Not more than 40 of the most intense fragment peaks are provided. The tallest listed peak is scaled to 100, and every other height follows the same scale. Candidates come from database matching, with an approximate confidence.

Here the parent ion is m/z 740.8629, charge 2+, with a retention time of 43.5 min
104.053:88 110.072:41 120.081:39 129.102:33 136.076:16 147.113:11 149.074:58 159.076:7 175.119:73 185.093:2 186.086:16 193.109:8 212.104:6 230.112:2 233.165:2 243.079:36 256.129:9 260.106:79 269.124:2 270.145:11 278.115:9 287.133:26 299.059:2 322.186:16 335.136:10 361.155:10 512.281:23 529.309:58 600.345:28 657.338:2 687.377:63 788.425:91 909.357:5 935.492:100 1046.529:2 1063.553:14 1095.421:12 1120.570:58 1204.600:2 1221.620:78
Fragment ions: y1+ = 175.119, y5+ = 529.309, y6+ = 600.345, y7+ = 687.377, y8+ = 788.425, y9+ = 935.492, y10+ = 1063.553, y11+ = 1120.570, y12+ = 1221.620, b2+ = 260.106, b3+ = 361.155, y5-NH3+ = 512.281, y10-NH3+ = 1046.529, y12-NH3+ = 1204.600, b2-NH3+ = 243.079, TG internal = 159.076, PS internal = 185.093, GQ internal = 186.086, QT-H2O internal = 212.104, QT internal = 230.112, SAP internal = 256.129, QTG-H2O internal = 269.124, QTG internal = 287.133, Imm-M = 104.053, Imm-F = 120.081
Likeliest peptide: MQTGQFTSAPSAVR - confident, 99%
PTMs: none; Monoisotopic mass: 1479.7140 Da; Precursor mass error: -1.9 ppm; Matched intensity: 79%; Bond coverage: 9 of 13; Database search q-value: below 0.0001; Measured neutral mass: 1479.711 Da

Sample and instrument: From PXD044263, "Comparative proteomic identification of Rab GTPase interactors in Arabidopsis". Sample origin: Arabidopsis thaliana. The sample: strain: Col-0; material: roots; treatment: naphthyl acetic acid; dose: 5 µM; time: 3 days after treatment (17 days growth); medium: 0.3x Murashige and Skoog, 1% sucrose, liquid; extract: anti-GFP co-immunoprecipitation of crosslinked microsomes. Enzyme: trypsin. The instrument was Q Exactive.